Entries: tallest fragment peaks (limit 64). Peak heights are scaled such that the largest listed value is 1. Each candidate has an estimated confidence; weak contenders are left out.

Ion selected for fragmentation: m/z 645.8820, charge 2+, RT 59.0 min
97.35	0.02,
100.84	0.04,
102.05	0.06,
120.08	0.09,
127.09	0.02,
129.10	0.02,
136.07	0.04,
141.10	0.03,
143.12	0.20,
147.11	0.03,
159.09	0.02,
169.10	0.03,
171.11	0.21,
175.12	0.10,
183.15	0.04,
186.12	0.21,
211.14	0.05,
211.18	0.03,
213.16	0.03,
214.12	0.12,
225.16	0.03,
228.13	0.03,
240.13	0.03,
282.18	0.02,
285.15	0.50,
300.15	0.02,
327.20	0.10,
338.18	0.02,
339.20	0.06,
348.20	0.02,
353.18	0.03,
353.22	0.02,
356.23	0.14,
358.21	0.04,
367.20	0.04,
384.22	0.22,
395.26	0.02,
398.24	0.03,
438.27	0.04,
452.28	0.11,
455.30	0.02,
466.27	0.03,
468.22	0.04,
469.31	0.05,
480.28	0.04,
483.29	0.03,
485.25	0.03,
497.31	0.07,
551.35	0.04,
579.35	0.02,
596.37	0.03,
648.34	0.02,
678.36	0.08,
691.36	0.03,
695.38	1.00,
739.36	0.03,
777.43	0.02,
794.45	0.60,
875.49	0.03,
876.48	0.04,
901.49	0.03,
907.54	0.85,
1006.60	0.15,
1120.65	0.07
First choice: GLNVLVPIFYR
Assignment confidence: 99%
Modified residues: none; Molecular formula: C63H99N15O14; Precursor mass error: -0.1 ppm; Intensity explained: 84%; Backbone bonds with an ion: 8 of 10; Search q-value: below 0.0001; Measured neutral mass: 1289.749 Da
Fragment ions:
97.35	0.02 = ?,
100.84	0.04 = ?,
102.05	0.06 = ?,
120.08	0.09 = Imm-F,
127.09	0.02 = ?,
129.10	0.02 = ?,
136.07	0.04 = Imm-Y,
141.10	0.03 = ?,
143.12	0.20 = a2,
147.11	0.03 = ?,
159.09	0.02 = ?,
169.10	0.03 = ?,
171.11	0.21 = b2,
175.12	0.10 = y1,
183.15	0.04 = internal-PI-CO,
186.12	0.21 = internal-NV-CO,
211.14	0.05 = internal-PI,
211.18	0.03 = ?,
213.16	0.03 = internal-VL,
214.12	0.12 = internal-NV,
225.16	0.03 = ?,
228.13	0.03 = internal-LN,
240.13	0.03 = ?,
282.18	0.02 = ?,
285.15	0.50 = b3,
300.15	0.02 = ?,
327.20	0.10 = internal-LNV,
338.18	0.02 = y2,
339.20	0.06 = ?,
348.20	0.02 = y5++,
353.18	0.03 = ?,
353.22	0.02 = ?,
356.23	0.14 = a4,
358.21	0.04 = internal-PIF,
367.20	0.04 = b4-NH3,
384.22	0.22 = b4,
395.26	0.02 = ?,
398.24	0.03 = ?,
438.27	0.04 = ?,
452.28	0.11 = ?,
455.30	0.02 = ?,
466.27	0.03 = ?,
468.22	0.04 = y3-NH3,
469.31	0.05 = a5,
480.28	0.04 = b5-NH3,
483.29	0.03 = ?,
485.25	0.03 = y3,
497.31	0.07 = b5,
551.35	0.04 = ?,
579.35	0.02 = b6-NH3,
596.37	0.03 = b6,
648.34	0.02 = ?,
678.36	0.08 = y5-NH3,
691.36	0.03 = ?,
695.38	1.00 = y5,
739.36	0.03 = ?,
777.43	0.02 = y6-NH3,
794.45	0.60 = y6,
875.49	0.03 = ?,
876.48	0.04 = ?,
901.49	0.03 = ?,
907.54	0.85 = y7,
1006.60	0.15 = y8,
1120.65	0.07 = y9

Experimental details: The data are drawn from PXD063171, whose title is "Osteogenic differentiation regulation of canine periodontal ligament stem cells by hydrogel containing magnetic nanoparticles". The sample was sourced from Canis lupus lupus. The study tests whether an injectable silk fibroin hydrogel containing magnetic nanohydroxyapatite and/or osteogenic growth peptide promotes osteogenic differentiation of canine periodontal ligament stem cells. Proteomics of cells cultured with the different hydrogel formulations was used to identify the signalling pathways involved. Sample conditions: material: periodontal ligament stem cells. The peptides result from digestion with trypsin. The experiment used Q Exactive as its mass spectrometer.